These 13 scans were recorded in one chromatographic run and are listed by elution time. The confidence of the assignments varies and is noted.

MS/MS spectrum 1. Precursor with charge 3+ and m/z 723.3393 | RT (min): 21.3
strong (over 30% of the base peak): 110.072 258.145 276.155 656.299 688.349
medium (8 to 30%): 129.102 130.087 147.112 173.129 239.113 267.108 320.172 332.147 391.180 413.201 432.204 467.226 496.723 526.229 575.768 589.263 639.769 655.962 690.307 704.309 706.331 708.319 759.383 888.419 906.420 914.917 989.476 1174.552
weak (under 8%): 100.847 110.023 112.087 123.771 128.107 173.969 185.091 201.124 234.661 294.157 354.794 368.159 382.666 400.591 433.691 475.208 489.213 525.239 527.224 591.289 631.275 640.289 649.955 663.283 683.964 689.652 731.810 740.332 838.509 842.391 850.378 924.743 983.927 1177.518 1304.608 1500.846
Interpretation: KSDTSM[Oxidation]LSPLNAARC[Carbamidomethyl]QDEK with an M+1 precursor 0.40; or KSDTSMLSP[Oxidation]LNAARC[Carbamidomethyl]QDEK with an M+1 precursor 0.25; or KSDTSM[Oxidation]LSPLN[Deamidated]AARC[Carbamidomethyl]QDEK 0.10
What each peak is, assuming the first: 276.155 -> y2+, 258.145 -> y2-H2O+, 147.112 -> y1+, 129.102 -> y1-H2O+, 130.087 -> y1-NH3+, 432.204 -> b4+, 391.180 -> y3+, 906.420 -> y7+, 433.691 -> b8++, 112.087 -> imm(R-NH3)

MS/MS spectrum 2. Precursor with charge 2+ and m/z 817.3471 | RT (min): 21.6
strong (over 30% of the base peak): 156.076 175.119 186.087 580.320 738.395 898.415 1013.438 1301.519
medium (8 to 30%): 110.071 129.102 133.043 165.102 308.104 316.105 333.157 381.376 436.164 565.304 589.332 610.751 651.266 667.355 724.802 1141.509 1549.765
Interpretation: GQFC[Carbamidomethyl]QDC[Carbamidomethyl]ASGYK[Carbamidomethyl]R 0.70
What each peak is: 186.087 -> b2+, 1013.438 -> y8+, 580.320 -> y4+, 175.119 -> y1+, 1301.519 -> y10+, 898.415 -> y7+, 738.395 -> y6+, 333.157 -> b3+, 1141.509 -> y9+, 724.802 -> y11++, 133.043 -> imm(C(cam)), 651.266 -> y10++, 667.355 -> y5+, 308.104 -> int FC[Carbamidomethyl], 436.164 -> int QFC[Carbamidomethyl]

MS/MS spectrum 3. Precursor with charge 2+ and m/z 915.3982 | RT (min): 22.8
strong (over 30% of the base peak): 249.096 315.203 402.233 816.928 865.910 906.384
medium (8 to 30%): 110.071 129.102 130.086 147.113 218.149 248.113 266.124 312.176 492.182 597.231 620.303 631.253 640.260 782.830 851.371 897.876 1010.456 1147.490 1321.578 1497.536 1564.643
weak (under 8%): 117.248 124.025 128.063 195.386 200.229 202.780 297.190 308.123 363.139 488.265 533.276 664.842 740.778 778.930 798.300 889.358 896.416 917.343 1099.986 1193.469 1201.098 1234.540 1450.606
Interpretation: QHNESSHNFESMSPAK 0.99
Elemental formula: C75H112N24O28S
Precursor mass error: +1.1 ppm
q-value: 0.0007
Protein's organism: Homo sapiens
What each peak is: 906.384 -> parent-H2O++, 315.203 -> y3+, 249.096 -> b2-NH3+, 402.233 -> y4+, 248.113 -> b2-H2O+, 147.113 -> y1+, 1564.643 -> y14+, 1321.578 -> y12+, 620.303 -> y6+, 129.102 -> y1-H2O+, 492.182 -> b4-NH3+, 1010.456 -> y9+, 266.124 -> b2+, 218.149 -> y2+, 110.071 -> imm(H), 851.371 -> y15++, 130.086 -> y1-NH3+, 640.260 -> b11-H2O++, 782.830 -> y14++, 597.231 -> b10-NH3++, 896.416 -> y8+, 363.139 -> b3-NH3+, 1193.469 -> b10-NH3+, 1450.606 -> y13+, 1234.540 -> y11+, 917.343 -> b8-NH3+, 798.300 -> b14-NH3++, 533.276 -> y5+, 297.190 -> y3-H2O+

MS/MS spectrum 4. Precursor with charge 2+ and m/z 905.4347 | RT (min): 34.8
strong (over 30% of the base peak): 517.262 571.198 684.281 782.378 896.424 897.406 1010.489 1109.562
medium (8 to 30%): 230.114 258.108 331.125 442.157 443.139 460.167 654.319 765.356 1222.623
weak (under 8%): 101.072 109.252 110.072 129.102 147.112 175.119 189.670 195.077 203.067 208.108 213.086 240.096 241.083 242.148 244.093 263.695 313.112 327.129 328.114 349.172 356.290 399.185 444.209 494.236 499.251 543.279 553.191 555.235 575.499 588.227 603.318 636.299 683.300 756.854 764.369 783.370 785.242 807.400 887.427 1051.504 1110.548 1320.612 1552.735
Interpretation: QESDQLVLN[Deamidated]QHPASDK 0.98
Elemental formula: C75H120N22O30
Precursor mass error: +0.4 ppm
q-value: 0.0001
Protein's organism: Homo sapiens
What each peak is: 517.262 -> y5+, 897.406 -> y8+, 1010.489 -> y9+, 571.198 -> b5-NH3+, 1109.562 -> y10+, 782.378 -> y7+, 684.281 -> b6-NH3+, 896.424 -> parent-H2O++, 654.319 -> y6+, 331.125 -> int SDQ, 765.356 -> y7-NH3+, 460.167 -> b4+, 258.108 -> b2+, 442.157 -> b4-H2O+, 443.139 -> b4-NH3+, 230.114 -> a2+, 588.227 -> b5+, 241.083 -> b2-NH3+, 444.209 -> int SDQL, 203.067 -> int SD, 147.112 -> y1+, 244.093 -> int DQ, 764.369 -> y7-H2O+, 499.251 -> y5-H2O+, 101.072 -> a1+, 242.148 -> int QL, 328.114 -> b3-NH3+, 349.172 -> y3+, 240.096 -> b2-H2O+, 327.129 -> b3-H2O+, 603.318 -> y11-NH3++, 129.102 -> y1-H2O+, 683.300 -> b6-H2O+, 494.236 -> int LN[Deamidated]QH, 110.072 -> imm(H), 313.112 -> int SDQ-H2O

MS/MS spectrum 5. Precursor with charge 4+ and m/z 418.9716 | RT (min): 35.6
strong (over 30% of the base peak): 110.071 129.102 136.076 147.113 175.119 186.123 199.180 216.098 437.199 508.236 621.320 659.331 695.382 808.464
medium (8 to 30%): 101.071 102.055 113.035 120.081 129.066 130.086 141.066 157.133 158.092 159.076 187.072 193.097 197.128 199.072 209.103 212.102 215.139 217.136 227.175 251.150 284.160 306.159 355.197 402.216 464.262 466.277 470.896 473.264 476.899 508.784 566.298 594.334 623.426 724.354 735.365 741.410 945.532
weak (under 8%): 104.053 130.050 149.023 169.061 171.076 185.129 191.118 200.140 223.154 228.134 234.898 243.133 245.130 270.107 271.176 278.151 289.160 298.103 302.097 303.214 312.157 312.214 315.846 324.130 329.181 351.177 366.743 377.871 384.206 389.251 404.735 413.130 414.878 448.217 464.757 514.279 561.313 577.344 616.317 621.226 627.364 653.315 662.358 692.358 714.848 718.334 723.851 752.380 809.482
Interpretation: LLEGEDAHLTQYK[Formyl]K 0.80; or LLEGEDAHLT[Formyl]QYKK 0.05
Too few site-determining ions to place the modification firmly.
Protein's organism: Homo sapiens
What each peak is, assuming the first: 110.071 -> imm(H), 199.180 -> a2+, 147.113 -> y1+, 129.102 -> y1-H2O+, 808.464 -> y6+, 136.076 -> imm(Y), 659.331 -> y11++, 695.382 -> y5+, 130.086 -> y1-NH3+, 473.264 -> y7++, 102.055 -> imm(E), 508.784 -> y8++, 466.277 -> y3+, 566.298 -> y9++, 594.334 -> y4+, 464.262 -> y7-H2O++, 945.532 -> y7+, 101.071 -> imm(Q), 227.175 -> b2+, 723.851 -> y12++, 714.848 -> y12-H2O++, 289.160 -> y4-NH3++, 404.735 -> y6++, 315.846 -> y7+++, 464.757 -> y7-NH3++, 377.871 -> y9+++

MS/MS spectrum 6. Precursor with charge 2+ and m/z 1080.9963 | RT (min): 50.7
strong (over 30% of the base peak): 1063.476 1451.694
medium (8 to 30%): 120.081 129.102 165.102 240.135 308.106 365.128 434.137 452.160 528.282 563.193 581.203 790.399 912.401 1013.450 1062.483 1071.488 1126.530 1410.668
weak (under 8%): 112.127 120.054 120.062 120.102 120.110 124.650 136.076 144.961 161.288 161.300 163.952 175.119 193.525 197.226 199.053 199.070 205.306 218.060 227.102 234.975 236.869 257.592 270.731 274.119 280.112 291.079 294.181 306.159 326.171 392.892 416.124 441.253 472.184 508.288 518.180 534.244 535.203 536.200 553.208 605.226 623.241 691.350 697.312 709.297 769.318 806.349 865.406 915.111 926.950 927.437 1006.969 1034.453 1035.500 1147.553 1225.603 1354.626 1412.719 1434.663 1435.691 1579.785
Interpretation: FC[Carbamidomethyl]GSEKPEVITSQYNNMR with an M+1 precursor 0.99
Elemental formula: C91H142N26O31S2
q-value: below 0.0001
Protein's organism: Homo sapiens
What each peak is: 1451.694 -> y12+, 1013.450 -> y8+, 308.106 -> b2+, 1126.530 -> y9+, 790.399 -> y13++, 581.203 -> b5+, 120.081 -> imm(F), 434.137 -> int C[Carbamidomethyl]GSE, 1071.488 -> parent-H2O++, 912.401 -> y7+, 452.160 -> b4+, 365.128 -> b3+, 563.193 -> b5-H2O+, 175.119 -> y1+, 1434.663 -> y12-NH3+, 709.297 -> b6+, 553.208 -> a5+, 1034.453 -> b9+, 1579.785 -> y13+, 1006.969 -> y17++, 697.312 -> y5+, 1225.603 -> y10+, 1147.553 -> b10+, 280.112 -> a2+, 136.076 -> imm(Y), 926.950 -> y16++, 806.349 -> b7+, 326.171 -> int PEV, 534.244 -> y4+, 218.060 -> int C[Carbamidomethyl]G, 306.159 -> y2+, 227.102 -> int PE

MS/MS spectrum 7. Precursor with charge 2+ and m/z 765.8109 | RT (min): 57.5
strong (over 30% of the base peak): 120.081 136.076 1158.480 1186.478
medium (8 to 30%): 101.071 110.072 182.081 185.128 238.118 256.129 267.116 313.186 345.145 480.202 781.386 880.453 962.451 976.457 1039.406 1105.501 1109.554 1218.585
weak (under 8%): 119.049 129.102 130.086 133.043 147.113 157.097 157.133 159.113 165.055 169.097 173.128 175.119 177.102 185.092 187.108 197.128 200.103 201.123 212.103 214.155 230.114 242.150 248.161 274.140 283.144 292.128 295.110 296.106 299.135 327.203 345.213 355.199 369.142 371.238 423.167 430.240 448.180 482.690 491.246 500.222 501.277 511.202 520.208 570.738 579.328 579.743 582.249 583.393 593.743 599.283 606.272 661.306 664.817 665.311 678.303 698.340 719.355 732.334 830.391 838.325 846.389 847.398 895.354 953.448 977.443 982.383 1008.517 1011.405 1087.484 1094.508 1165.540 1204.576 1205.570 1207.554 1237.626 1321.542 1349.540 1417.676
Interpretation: C[Carbamidomethyl]YRPTC[Carbamidomethyl]GSGFYY 0.99
Elemental formula: C68H91N17O20S2
Precursor mass error: +0.3 ppm
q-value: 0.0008
Protein's organism: Homo sapiens
Peptide ends: one end was not made by the enzyme
What each peak is: 136.076 -> imm(Y), 120.081 -> imm(F), 1158.480 -> a10+, 1186.478 -> b10+, 1039.406 -> b9+, 345.145 -> y2+, 182.081 -> y1+, 480.202 -> b3+, 511.202 -> b9-H2O++, 520.208 -> b9++, 1321.542 -> a11+, 982.383 -> b8+, 292.128 -> int SGF, 296.106 -> a2+, 482.690 -> b8-H2O++, 133.043 -> a1+, 678.303 -> b5+, 1349.540 -> b11+, 593.743 -> b10++, 895.354 -> b7+, 448.180 -> b7++, 838.325 -> b6+

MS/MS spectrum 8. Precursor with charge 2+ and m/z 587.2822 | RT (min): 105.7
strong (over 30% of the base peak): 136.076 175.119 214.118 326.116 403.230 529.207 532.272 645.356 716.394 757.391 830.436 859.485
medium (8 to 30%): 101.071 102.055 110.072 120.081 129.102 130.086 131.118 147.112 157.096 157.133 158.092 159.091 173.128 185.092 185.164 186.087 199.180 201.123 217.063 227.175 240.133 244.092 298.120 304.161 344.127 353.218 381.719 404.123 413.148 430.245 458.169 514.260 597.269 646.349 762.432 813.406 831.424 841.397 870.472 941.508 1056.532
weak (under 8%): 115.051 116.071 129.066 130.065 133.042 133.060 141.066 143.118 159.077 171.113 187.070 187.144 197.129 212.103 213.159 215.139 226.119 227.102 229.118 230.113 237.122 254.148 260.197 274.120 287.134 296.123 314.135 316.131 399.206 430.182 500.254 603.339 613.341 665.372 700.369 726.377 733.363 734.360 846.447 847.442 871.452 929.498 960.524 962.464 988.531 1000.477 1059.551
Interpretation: C[Pyro-carbamidomethyl]TVNALEVER 0.75
What each peak is: 645.356 -> y5+, 532.272 -> y4+, 529.207 -> b5+, 830.436 -> y7+, 175.119 -> y1+, 716.394 -> y6+, 326.116 -> b3-H2O+, 403.230 -> y3+, 214.118 -> int VN, 458.169 -> b4+, 813.406 -> y7-NH3+, 344.127 -> b3+, 304.161 -> y2+, 173.128 -> int TV-CO, 158.092 -> y1-NH3+, 102.055 -> imm(E), 217.063 -> a2+, 514.260 -> y4-H2O+, 186.087 -> int NA, 201.123 -> int TV, 316.131 -> a3+, 229.118 -> int EV, 287.134 -> y2-NH3+, 929.498 -> y8+

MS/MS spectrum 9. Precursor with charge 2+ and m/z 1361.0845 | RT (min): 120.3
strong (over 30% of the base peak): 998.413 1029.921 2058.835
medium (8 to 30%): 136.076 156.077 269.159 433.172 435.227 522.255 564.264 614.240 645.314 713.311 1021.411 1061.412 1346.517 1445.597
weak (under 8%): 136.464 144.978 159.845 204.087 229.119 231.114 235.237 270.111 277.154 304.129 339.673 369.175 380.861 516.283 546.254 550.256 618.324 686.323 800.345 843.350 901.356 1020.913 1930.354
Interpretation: IYPVLGTYWDNC[Carbamidomethyl]N[Deamidated]RC[Carbamidomethyl]TC[Carbamidomethyl]QENR with an M+1 precursor 0.30; or IYPVLGTYWDN[Deamidated]C[Carbamidomethyl]NRC[Carbamidomethyl]TC[Carbamidomethyl]QENR with an M+1 precursor 0.20; or IYPVLGTYWDNC[Carbamidomethyl]NRC[Carbamidomethyl]TC[Carbamidomethyl]QENR with an M+2 precursor 0.05
Deamidation and a 13C precursor both add about 1 Da.
What each peak is, assuming the first: 136.076 -> imm(Y), 277.154 -> b2+, 546.254 -> y4+

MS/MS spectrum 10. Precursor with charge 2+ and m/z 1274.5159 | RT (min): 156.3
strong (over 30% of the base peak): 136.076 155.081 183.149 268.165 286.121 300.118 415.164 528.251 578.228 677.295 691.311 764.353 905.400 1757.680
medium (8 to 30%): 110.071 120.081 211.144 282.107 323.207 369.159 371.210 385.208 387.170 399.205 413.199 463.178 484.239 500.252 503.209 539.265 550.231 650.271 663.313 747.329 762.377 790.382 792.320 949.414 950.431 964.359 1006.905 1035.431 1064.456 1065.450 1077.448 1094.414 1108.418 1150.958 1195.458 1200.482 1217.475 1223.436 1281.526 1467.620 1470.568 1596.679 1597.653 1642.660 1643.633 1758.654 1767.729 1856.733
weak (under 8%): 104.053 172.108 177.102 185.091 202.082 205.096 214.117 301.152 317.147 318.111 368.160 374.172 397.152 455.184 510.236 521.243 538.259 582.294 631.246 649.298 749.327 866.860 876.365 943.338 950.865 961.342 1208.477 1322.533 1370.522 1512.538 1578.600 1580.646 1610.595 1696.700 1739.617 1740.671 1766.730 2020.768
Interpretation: LPGMEYVDGDFQC[Carbamidomethyl]HTFDSSNVE with an M+1 precursor 0.90
Elemental formula: C109H155N27O40S2
Protein's organism: Homo sapiens
What each peak is: 415.164 -> int PGME, 136.076 -> imm(Y), 578.228 -> int PGMEY, 677.295 -> int PGMEYV, 286.121 -> int PGM, 1757.680 -> y15+, 528.251 -> b5+, 268.165 -> b3+, 905.400 -> b8+, 183.149 -> a2+, 691.311 -> b6+, 371.210 -> a4+, 790.382 -> b7+, 211.144 -> b2+, 1642.660 -> y14+, 663.313 -> a6+, 399.205 -> b4+, 1077.448 -> b10+, 949.414 -> b16++, 1035.431 -> y9+, 1150.958 -> b20++, 1006.905 -> b17++, 1470.568 -> y12+, 110.071 -> imm(H), 500.252 -> a5+, 1856.733 -> y16+, 1217.475 -> y21++, 1195.458 -> y10+, 1200.482 -> b21++, 650.271 -> y6+, 120.081 -> imm(F), 1208.477 -> y21-H2O++, 510.236 -> b5-H2O+, 104.053 -> imm(M), 301.152 -> int SNV, 318.111 -> int GME, 866.860 -> b15-H2O++, 1740.671 -> y15-NH3+

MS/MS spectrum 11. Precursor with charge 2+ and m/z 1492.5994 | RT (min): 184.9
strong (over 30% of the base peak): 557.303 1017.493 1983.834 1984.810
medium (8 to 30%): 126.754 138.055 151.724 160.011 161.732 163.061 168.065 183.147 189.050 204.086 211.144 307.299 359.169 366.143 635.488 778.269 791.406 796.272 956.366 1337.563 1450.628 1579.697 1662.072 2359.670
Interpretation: C[Carbamidomethyl]GSTC[Carbamidomethyl]TFWPC[Carbamidomethyl]FELC[Carbamidomethyl]C[Carbamidomethyl]PESFGPQQK with an M+1 precursor 0.90
Elemental formula: C128H183N33O40S5
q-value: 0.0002
Protein's organism: Homo sapiens
What each peak is: 1983.834 -> y16+, 557.303 -> y5+, 1017.493 -> y9+, 791.406 -> y7+, 1450.628 -> y12+, 796.272 -> b7-H2O+, 1579.697 -> y13+, 1337.563 -> y11+

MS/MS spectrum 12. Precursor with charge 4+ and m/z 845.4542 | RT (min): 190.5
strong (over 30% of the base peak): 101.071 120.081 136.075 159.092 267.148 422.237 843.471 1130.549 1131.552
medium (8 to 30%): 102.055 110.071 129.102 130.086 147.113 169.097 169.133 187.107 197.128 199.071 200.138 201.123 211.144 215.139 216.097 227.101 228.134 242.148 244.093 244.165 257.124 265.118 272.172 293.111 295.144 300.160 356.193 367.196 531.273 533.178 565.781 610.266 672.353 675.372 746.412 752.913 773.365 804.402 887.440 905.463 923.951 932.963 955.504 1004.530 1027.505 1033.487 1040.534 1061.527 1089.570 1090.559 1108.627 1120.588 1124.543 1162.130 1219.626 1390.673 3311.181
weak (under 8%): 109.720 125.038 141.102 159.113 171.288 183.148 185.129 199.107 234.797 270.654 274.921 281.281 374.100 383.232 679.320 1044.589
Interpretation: LTSTQGSLVEDESLIVVLSNTKRTAEEVTQK with an M+3 precursor 0.55
What each peak is: 843.471 -> y15-H2O++, 101.071 -> imm(Q), 1131.552 -> b11+, 215.139 -> b2+, 531.273 -> b5+, 129.102 -> y1-H2O+, 367.196 -> y6++, 197.128 -> b2-H2O+, 147.113 -> y1+, 905.463 -> y8+, 102.055 -> imm(E), 804.402 -> y7+, 130.086 -> y1-NH3+, 887.440 -> y8-H2O+

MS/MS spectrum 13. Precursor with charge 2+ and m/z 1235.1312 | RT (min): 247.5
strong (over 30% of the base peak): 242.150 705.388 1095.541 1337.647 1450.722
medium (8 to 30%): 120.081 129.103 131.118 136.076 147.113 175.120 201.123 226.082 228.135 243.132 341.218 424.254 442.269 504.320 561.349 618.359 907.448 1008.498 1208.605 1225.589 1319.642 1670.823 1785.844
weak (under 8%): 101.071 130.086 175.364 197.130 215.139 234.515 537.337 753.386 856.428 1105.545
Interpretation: LQVTLEDGYIELSTSDSGGPIFK 0.99
Elemental formula: C110H173N25O39
Precursor mass error: +6.3 ppm
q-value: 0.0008
Protein's organism: Homo sapiens
Peptide ends: one end was not made by the enzyme
What each peak is: 242.150 -> b2+, 1095.541 -> y11+, 1337.647 -> y13+, 1450.722 -> y14+, 705.388 -> y7+, 136.076 -> imm(Y), 341.218 -> b3+, 1208.605 -> y12+, 1785.844 -> y17+, 129.103 -> y1-H2O+, 120.081 -> imm(F), 1670.823 -> y16+, 504.320 -> y4+, 442.269 -> b4+, 1008.498 -> y10+, 201.123 -> int VT, 618.359 -> y6+, 424.254 -> b4-H2O+, 228.135 -> int QV, 243.132 -> int LE, 1319.642 -> y13-H2O+, 907.448 -> y9+, 147.113 -> y1+, 561.349 -> y5+, 537.337 -> b5-H2O+, 856.428 -> b8+, 130.086 -> y1-NH3+, 215.139 -> int TL, 101.071 -> imm(Q), 1105.545 -> y21-H2O++

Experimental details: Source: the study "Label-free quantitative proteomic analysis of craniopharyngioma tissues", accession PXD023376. Species of origin: Homo sapiens. Label-free proteomic comparison of the two craniopharyngioma subtypes, adamantinomatous (ACP) and papillary (PCP), using frozen tumor tissue. Six ACP and six PCP tumors were each analysed by single-run LC-MS/MS to find subtype-associated protein changes. Conditions of this sample: material: tumor tissue; clinical group: adamantinomatous craniopharyngioma. The digestion used trypsin. MS/MS on Q Exactive Plus, fragmentation by HCD.